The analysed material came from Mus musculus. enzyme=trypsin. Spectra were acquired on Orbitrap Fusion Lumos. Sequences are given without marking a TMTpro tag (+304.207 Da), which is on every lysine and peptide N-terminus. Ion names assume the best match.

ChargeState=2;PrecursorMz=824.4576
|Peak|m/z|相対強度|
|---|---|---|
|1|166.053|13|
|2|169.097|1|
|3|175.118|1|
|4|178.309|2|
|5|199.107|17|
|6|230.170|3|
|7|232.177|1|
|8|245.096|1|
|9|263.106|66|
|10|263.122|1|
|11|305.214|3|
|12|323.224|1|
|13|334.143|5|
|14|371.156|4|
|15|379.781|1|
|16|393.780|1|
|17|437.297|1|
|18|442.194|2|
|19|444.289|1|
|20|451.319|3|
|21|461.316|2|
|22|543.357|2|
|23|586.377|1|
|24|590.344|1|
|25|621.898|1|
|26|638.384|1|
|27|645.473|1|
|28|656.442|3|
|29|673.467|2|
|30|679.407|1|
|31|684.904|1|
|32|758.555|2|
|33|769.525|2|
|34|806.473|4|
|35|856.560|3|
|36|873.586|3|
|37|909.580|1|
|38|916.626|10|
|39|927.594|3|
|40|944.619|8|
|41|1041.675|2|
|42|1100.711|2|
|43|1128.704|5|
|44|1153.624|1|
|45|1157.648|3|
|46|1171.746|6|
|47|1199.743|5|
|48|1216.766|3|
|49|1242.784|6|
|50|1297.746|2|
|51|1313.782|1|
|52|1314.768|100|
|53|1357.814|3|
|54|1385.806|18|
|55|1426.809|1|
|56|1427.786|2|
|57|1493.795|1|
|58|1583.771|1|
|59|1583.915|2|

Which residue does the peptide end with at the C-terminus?
It is methionine (M).

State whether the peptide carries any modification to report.
Yes. What should be reported: oxidation on M13.

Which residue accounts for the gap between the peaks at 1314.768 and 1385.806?
A difference of 71.038 is observed; it matches alanine (A), residue mass 71.037.

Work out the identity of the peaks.
b10 (1314.768), y2 (263.106), b11 (1385.806), y2-CH4SO (199.107), y1 (166.053), a6 (916.626), b6 (944.619), a9 (1171.746), b8 (1128.704), b9 (1199.743), y3 (334.143), internal PSAD (371.156), b3-NH3 (656.442), a11 (1357.814), b6-NH3 (927.594), b5 (873.586), b5-NH3 (856.560), tag ion (305.214), b10-NH3 (1297.746), b4-NH3 (769.525), b2-NH3 (543.357), b7 (1041.675), internal PSADA (442.194), a8 (1100.711), b3 (673.467), b1 (461.316), internal AP (169.097), y2-H2O (245.096), a3 (645.473)

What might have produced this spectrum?
1. RVIISAPSADAPM(+15.99) | 98%

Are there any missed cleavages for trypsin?
1, C-terminal to R1.

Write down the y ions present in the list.
y1, y2 and y3.

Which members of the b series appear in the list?
b1, b3, b5, b6, b7, b8, b9, b10 and b11.